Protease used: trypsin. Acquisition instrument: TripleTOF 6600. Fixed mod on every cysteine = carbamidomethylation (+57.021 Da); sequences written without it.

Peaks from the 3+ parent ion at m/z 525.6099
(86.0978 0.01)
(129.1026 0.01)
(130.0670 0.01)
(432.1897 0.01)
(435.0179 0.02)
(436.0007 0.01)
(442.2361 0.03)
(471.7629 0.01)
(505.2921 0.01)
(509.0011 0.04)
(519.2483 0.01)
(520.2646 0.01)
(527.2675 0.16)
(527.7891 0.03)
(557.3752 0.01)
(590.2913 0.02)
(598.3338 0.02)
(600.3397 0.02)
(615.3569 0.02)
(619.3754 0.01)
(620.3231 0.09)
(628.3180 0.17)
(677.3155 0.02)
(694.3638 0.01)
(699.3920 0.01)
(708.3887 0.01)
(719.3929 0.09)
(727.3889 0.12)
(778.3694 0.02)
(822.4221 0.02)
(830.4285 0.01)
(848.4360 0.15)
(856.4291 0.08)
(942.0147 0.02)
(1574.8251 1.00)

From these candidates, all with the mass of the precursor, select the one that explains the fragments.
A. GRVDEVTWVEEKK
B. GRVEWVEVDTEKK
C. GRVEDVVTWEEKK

GRVEWVEVDTEKK, choice B. Matches among the b and y ions: 0 for A, 8 for B and 1 for C.

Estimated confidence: 99%
Matched peaks: 129.10 y1-H2O, 442.24 b4, 505.29 y4, 620.32 y5, 628.32 b5, 699.39 a6, 719.39 y6, 727.39 b6, 830.43 y7-H2O, 848.44 y7, 856.43 b7
Probable second peptide in the scan: QGAVVIGTATSASGAER, charge 3, m/z 525.61; its peaks: 519.25 y5, 590.29 y6, 677.32 y7, 778.37 y8